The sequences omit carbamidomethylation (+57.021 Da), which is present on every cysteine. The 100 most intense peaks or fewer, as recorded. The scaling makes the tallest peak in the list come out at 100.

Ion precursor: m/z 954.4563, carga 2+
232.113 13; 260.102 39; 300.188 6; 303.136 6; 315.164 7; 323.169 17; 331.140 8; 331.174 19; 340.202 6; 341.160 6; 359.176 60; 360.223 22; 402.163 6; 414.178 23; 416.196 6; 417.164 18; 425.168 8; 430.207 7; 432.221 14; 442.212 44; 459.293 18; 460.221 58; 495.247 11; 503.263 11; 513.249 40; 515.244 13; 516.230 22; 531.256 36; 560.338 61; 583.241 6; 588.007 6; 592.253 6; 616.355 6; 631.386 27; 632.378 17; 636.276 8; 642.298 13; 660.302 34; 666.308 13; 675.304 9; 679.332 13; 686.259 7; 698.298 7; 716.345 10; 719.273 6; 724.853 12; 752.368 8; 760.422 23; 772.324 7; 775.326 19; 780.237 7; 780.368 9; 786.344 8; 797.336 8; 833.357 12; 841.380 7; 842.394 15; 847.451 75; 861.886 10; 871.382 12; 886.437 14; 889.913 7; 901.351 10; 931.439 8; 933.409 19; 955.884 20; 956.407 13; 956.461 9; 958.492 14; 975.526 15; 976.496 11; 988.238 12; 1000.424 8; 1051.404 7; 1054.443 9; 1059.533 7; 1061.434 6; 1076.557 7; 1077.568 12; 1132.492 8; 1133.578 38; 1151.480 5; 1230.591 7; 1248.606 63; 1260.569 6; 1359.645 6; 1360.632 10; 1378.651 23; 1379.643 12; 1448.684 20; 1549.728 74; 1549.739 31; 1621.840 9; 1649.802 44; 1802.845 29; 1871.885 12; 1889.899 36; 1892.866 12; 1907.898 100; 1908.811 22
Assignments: 232.11 a2, 260.10 b2, 315.16 TVN internal, 331.17 a3, 341.16 b3-18, 359.18 b3, 360.22 y3, 402.16 DGTQ internal, 417.16 TAED internal, 442.21 b4-18, 459.29 y4, 460.22 b4, 503.26 a5, 513.25 b5-18, 531.26 b5, 560.34 y5, 631.39 y6, 642.30 b6-18, 660.30 b6, 716.35 y14-17^2, 724.85 y14^2, 760.42 y7, 775.33 b7, 847.45 y8, 933.41 b9, 958.49 y9-17, 975.53 y9, 1059.53 y10-17, 1076.56 y10, 1133.58 y11, 1230.59 y12-18, 1248.61 y12, 1359.65 y13-18, 1360.63 y13-17, 1448.68 y14, 1549.74 y15, 1907.90 parent
Interpretation: CVVTAEDGTQSEATVNVK - near certain, 99%
PTMs: only the fixed ones
Chemical formula: C77H130N22O32S
Error: +2.0 ppm
Bonds covered: 14 of 17
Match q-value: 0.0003
Protein: Neural cell adhesion molecule 1 (Ncam1, P13595)
Location: 96-113
Taxon: Mus musculus
Neutral mass: 1906.898 Da
Stretches of unproven order: C1-V2, N16-K18

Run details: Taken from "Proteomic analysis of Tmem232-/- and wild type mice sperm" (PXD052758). The sample was sourced from Mus musculus. Sample details: material: sperm from caudal epididymis; time: 8 weeks old; multiplexed genotypes: Tmem232 knockout and wild type. For digestion, trypsin was used. Instrument | timsTOF Pro. Processing: isotope clusters collapsed and converted to charge 1; other peaks left as measured.